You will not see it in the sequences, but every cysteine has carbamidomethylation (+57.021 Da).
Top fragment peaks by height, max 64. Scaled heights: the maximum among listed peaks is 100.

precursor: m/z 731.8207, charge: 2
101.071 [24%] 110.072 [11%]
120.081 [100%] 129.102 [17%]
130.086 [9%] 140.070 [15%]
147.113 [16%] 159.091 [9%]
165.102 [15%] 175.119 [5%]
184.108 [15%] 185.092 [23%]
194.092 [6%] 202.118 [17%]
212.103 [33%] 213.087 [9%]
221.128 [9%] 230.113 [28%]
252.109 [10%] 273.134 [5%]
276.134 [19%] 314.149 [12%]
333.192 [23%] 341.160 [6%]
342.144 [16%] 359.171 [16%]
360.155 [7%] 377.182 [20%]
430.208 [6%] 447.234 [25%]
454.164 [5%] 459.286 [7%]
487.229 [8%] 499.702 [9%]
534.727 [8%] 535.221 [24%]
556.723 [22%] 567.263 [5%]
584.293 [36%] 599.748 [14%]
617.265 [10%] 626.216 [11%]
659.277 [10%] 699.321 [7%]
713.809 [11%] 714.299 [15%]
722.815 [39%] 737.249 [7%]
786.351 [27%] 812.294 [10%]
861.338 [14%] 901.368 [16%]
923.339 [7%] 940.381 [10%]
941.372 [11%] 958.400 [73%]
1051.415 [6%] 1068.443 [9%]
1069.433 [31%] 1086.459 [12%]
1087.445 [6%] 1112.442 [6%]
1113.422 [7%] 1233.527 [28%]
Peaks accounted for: 147.113 y1 +K; 333.192 y2 +W; 447.234 y3 +N; 584.293 y4 +H; 699.321 y5 +D; 786.351 y6 +S; 958.400 y8 +GD; 1086.459 y9 +Q; 1233.527 y10 +F; 617.265 y10 2+; 230.113 b2 +QT; 377.182 b3 +F; 129.102 y1-H2O; 130.086 y1-NH3; 430.208 y3-NH3; 567.263 y4-NH3; 940.381 y8-H2O; 941.372 y8-NH3; 1068.443 y9-H2O; 1069.433 y9-NH3; 534.727 y9-H2O 2+; 535.221 y9-NH3 2+; 212.103 b2-H2O; 213.087 b2-NH3; 359.171 b3-H2O; 360.155 b3-NH3; 487.229 b4-H2O; 659.277 b6-H2O; 861.338 b8-H2O; 499.702 b9-H2O 2+; 1112.442 b10-H2O; 1113.422 b10-NH3; 556.723 b10-H2O 2+; 101.071 a1; 202.118 a2; 722.815 precursor-H2O 2+; 252.109 internal HN; 276.134 internal FQ; 454.164 internal SDHN; 110.072 Imm-H; 120.081 Imm-F; 159.091 Imm-W
Interpretation: QTFQGDSDHNWK (prob. 0.99)
Modified residues: none
Formula: C63H87N19O22
Monoisotopic mass: 1461.6273 Da
Precursor mass error: -0.3 ppm
Share of listed intensity explained: 77%
From protein: Meprin A subunit alpha (Mep1a, P28825)
Cleavage: one end was not made by the enzyme
Order taken from the database: Q1-T2, G5-D6

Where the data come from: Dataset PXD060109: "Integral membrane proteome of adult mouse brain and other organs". Species of origin: Mus musculus. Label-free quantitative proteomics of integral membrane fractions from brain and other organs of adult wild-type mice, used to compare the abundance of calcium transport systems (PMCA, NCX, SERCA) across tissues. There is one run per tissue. Conditions of this sample: genotype: wild type; material: kidney; extract: integral membrane fraction (carbonate-extracted); time: adult. Peptides were produced with trypsin as the protease.